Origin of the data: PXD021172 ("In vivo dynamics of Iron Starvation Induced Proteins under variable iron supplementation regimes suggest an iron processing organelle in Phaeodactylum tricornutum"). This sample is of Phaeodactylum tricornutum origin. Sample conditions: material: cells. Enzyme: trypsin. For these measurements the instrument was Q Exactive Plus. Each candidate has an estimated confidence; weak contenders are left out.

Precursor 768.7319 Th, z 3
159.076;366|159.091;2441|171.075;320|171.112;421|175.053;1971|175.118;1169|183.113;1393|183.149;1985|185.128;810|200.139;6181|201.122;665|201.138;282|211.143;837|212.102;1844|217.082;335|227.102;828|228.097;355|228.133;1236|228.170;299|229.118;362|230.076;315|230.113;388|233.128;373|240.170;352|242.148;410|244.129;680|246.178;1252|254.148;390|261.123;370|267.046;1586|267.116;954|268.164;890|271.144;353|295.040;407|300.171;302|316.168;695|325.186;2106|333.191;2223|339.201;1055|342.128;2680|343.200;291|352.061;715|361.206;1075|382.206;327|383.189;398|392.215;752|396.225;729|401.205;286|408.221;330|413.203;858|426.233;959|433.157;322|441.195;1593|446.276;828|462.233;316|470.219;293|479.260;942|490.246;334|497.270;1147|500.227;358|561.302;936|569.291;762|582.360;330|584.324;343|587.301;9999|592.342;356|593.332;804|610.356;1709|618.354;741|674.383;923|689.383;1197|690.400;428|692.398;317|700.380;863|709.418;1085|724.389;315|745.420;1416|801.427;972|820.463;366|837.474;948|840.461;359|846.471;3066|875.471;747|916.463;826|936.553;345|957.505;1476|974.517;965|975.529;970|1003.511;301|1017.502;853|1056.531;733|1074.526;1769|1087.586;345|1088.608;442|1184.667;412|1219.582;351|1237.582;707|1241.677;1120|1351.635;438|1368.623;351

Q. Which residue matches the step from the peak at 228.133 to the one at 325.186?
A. For a gap of 97.053, the match is proline (P), with residue mass 97.053.

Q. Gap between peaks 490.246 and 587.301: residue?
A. Gap 97.055: proline (P), residue mass 97.053.

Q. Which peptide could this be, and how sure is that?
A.
1) NLPNLTALVMYGTDTIPEDVK (prob. 0.99)

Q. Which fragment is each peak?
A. 200.139 is a2, 228.133 is b2, 228.170 is y2-18, 246.178 is y2, 325.186 is b3, 342.128 is internal PED, 343.200 is y3-18, 361.206 is y3, 392.215 is y7-18^2, 426.233 is internal PNLT, 441.195 is internal PEDV, 490.246 is y4, 497.270 is internal PNLTA, 569.291 is y5-18, 587.301 is y5, 700.380 is y6, 724.389 is b7, 801.427 is y7, 820.463 is b8-17, 837.474 is b8, 916.463 is y8, 936.553 is b9, 1017.502 is y9, 1056.531 is y10-18, 1074.526 is y10, 1219.582 is y11-18, 1237.582 is y11, 1368.623 is y12

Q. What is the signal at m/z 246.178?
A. m/z 246.178 is y2: the last 2 residues (VK), charge 1+.

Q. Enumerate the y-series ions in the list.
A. y2, y3, y4, y5, y6, y7, y8, y9, y10, y11 and y12.

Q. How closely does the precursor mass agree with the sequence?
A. Compared with the calculated m/z (768.7312), the error amounts to +0.9 ppm.